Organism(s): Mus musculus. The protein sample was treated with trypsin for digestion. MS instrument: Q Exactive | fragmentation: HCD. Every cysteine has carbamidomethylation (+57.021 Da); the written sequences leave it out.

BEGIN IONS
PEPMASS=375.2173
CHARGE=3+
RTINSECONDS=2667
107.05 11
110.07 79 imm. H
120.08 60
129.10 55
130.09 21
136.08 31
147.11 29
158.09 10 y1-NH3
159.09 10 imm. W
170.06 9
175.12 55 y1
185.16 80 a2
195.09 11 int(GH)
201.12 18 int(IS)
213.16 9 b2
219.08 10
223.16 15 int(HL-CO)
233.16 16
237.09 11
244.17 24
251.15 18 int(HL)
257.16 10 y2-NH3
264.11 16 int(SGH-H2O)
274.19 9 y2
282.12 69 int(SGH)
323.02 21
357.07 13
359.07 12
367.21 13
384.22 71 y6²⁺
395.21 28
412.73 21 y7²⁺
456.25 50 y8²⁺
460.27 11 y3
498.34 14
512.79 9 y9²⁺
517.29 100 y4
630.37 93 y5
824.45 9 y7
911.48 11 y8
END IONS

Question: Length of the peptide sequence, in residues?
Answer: Its length is 10 residues.

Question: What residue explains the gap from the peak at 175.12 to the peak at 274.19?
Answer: Difference 99.07, in line with valine (V) (residue mass 99.07).

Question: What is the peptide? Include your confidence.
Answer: VISGHLGWVR [near certain]

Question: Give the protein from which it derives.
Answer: Pleiotropic regulator 1 (Plrg1, Q922V4), residues 198 to 207.

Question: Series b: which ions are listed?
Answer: b2.

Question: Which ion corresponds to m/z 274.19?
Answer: You are looking at y2 at m/z 274.19, which corresponds to the last 2 residues (VR), charge 1+.

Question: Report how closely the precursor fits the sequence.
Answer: The deviation from the calculated m/z of 375.2172 is +0.2 ppm.